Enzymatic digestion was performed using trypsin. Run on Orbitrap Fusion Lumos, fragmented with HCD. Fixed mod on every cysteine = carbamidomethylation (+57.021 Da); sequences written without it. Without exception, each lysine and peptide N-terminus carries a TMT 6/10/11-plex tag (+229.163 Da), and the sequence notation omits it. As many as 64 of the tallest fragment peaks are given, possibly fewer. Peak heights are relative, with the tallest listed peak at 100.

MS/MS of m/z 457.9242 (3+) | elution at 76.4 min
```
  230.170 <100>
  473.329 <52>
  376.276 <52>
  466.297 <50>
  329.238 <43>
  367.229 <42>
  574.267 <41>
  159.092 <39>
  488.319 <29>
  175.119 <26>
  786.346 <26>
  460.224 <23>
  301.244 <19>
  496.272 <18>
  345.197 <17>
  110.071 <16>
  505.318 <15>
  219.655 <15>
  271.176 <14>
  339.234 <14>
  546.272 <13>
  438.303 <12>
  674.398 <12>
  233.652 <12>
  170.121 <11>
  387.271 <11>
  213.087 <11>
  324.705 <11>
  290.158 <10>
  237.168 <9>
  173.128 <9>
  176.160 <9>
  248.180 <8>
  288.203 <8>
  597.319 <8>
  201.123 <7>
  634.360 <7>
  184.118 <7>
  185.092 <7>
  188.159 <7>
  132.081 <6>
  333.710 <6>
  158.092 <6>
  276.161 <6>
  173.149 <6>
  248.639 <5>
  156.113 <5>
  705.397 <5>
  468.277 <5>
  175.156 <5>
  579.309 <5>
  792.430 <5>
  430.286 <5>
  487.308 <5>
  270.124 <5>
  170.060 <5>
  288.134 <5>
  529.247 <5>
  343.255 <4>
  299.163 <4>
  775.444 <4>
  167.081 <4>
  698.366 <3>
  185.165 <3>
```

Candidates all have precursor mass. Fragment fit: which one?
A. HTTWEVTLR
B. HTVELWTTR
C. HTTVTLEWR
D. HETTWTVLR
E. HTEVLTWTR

Select D (HETTWTVLR). The matched b and y ions number 6 for A, 4 for B, 4 for C, 13 for D and 7 for E.

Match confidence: 0.99
Fragment assignments: 110.071 [immonium H] | 158.092 [y1-NH3] | 159.092 [immonium W] | 175.119 [y1] | 184.118 [b1(2+)] | 230.170 [intact tag] | 248.639 [b2(2+)] | 271.176 [y2-NH3] | 288.203 [y2] | 290.158 [b3-H2O(2+)] | 299.163 [b3(2+)] | 339.234 [a1] | 367.229 [b1] | 387.271 [y3] | 468.277 [a2] | 488.319 [y4] | 496.272 [b2] | 579.309 [b3-H2O] | 597.319 [b3] | 674.398 [y5] | 698.366 [b4] | 775.444 [y6]